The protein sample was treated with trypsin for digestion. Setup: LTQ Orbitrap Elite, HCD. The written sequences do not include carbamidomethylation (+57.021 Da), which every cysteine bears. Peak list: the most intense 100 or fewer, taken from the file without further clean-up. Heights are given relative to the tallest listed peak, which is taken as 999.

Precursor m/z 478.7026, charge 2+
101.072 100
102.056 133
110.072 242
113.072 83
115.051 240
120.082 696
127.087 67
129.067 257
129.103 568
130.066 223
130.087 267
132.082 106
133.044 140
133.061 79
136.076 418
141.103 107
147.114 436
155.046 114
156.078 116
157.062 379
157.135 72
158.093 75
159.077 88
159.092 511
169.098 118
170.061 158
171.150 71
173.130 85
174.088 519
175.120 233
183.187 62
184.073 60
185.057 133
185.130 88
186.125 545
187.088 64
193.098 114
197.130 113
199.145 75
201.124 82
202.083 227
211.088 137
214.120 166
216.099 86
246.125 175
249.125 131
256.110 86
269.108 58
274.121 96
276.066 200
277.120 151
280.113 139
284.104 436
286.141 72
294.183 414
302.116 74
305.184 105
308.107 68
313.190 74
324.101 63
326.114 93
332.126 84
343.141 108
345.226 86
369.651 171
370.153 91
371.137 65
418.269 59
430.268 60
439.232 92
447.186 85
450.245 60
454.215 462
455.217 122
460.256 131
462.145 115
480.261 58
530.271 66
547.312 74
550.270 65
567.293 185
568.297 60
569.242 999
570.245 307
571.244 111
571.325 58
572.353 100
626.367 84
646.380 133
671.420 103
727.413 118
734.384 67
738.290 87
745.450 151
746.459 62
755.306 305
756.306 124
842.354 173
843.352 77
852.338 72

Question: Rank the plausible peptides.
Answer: NSWDCFK
Confidence: almost certain
Competing matches: none in contention

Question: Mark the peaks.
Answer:
y_4: 569.242
immonium F: 120.082
y_1-H2O: 129.103
a_2: 174.088
immonium W: 159.092
y_3: 454.215
y_1: 147.114
y_2: 294.183
y_4 13C: 570.245
y_1-NH3: 130.087
b_2: 202.083
y_6: 842.354
y_5-NH3(2+): 369.651
immonium C(cam): 133.044
b_2-NH3: 185.057
y_3 13C: 455.217
int(WDC): 462.145
y_4 13C2: 571.244
y_5-NH3(2+) 13C: 370.153
y_5-NH3: 738.290
y_6 13C: 843.352
b_3-NH3: 371.137
b_2-H2O: 184.073

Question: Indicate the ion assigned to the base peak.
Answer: What appears at m/z 569.242 is y_4, namely the last 4 residues (DCFK), charge 1+.

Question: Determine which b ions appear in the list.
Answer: b2.